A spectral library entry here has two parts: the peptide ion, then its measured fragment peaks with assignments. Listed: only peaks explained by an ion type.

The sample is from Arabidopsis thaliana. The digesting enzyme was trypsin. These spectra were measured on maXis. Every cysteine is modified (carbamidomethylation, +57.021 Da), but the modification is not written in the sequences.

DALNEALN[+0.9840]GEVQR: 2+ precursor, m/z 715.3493
315.129 10 <internal NEA>
428.212 9 <internal ALNE>
513.282 20 <y4-18>
514.258 11 <y4-17>
526.210 12 <b5-17>
531.287 10 <y4>
543.242 13 <b5>
588.309 37 <y5>
614.276 15 <b6>
703.335 100 <y6>
816.420 68 <y7>
887.456 54 <y8>
1130.540 21 <y10>
ID confidence: very strong

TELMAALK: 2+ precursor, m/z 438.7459
203.099 30 <a2>
231.101 51 <b2>
260.194 73 <y2>
274.121 47 <internal MAA>
316.169 28 <internal LMA>
326.175 27 <b3-18>
331.236 100 <y3>
387.205 46 <internal LMAA>
402.269 50 <y4>
629.373 58 <y6-17>
646.403 35 <y6>
775.438 38 <y7>
ID confidence: very strong